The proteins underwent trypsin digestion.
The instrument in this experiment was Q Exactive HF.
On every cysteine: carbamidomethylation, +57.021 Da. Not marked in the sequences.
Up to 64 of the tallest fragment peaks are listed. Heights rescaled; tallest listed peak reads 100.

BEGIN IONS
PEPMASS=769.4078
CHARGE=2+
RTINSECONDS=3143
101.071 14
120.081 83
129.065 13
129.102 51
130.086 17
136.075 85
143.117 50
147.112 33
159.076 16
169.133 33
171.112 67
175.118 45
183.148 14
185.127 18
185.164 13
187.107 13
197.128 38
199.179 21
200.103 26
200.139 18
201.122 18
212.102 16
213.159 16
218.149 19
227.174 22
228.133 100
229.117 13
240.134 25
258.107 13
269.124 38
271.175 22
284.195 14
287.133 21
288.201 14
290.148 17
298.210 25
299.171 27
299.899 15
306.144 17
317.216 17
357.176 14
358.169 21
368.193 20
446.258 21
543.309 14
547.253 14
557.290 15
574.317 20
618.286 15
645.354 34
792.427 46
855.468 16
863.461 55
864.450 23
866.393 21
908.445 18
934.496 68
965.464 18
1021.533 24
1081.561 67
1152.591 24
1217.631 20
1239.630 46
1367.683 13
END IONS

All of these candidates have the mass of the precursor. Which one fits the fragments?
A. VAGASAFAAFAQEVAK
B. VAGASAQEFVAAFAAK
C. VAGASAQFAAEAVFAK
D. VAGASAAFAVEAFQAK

Answer: A

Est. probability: 99%
Annotated peaks: 101.071: immonium Q, 120.081: immonium F, 129.065: internal AG, 129.102: y1-H2O, 130.086: y1-NH3, 143.117: a2, 147.112: y1, 159.076: internal AS, 171.112: b2, 200.103: internal AQ, 200.139: a3, 201.122: y2-NH3, 218.149: y2, 228.133: b3, 229.117: internal EV, 258.107: internal QE, 271.175: a4, 287.133: internal AGAS, 290.148: internal AFA, 299.171: b4, 306.144: internal SAF, 317.216: y3, 357.176: internal QEV, 368.193: b5-H2O, 446.258: y4, 557.290: y5-NH3, 574.317: y5, 645.354: y6, 792.427: y7, 863.461: y8, 934.496: y9, 1081.561: y10, 1152.591: y11, 1239.630: y12, 1367.683: y14